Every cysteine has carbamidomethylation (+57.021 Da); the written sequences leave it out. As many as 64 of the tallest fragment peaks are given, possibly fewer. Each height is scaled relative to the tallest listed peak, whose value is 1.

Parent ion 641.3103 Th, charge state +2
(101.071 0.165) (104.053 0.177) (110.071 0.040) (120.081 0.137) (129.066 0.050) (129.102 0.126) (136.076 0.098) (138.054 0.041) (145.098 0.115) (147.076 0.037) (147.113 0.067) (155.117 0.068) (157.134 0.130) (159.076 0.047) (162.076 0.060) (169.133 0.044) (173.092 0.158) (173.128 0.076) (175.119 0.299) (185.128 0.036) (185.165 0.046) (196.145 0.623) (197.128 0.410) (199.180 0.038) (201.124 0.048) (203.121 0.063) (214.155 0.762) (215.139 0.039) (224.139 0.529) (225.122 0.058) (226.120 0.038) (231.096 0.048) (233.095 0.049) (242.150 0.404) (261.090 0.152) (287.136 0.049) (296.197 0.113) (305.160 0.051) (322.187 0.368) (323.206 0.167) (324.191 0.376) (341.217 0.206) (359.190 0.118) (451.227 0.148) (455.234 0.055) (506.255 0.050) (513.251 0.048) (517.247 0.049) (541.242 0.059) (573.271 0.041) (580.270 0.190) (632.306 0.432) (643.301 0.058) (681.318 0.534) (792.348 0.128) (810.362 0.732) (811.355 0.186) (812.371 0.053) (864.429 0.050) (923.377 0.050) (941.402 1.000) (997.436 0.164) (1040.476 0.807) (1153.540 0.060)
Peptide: QLVMETEEFR, probability 0.99
Chemical formula: C55H88N14O19S
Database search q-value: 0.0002
Fragment matches:
101.071,a1
104.053,immonium M
120.081,immonium F
175.119,y1
214.155,a2
224.139,b2-H2O
225.122,b2-NH3
231.096,int ET
233.095,int ME-CO
242.150,b2
261.090,int ME
305.160,y2-NH3
322.187,y2
323.206,b3-H2O
324.191,b3-NH3
341.217,b3
451.227,y3
455.234,b4-NH3
580.270,y4
632.306,parent-H2O++
681.318,y5
792.348,y6-H2O
810.362,y6
923.377,y7-H2O
941.402,y7
1040.476,y8
1153.540,y9

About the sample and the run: Digestion enzyme: trypsin. Run on Q Exactive HF, fragmented with HCD.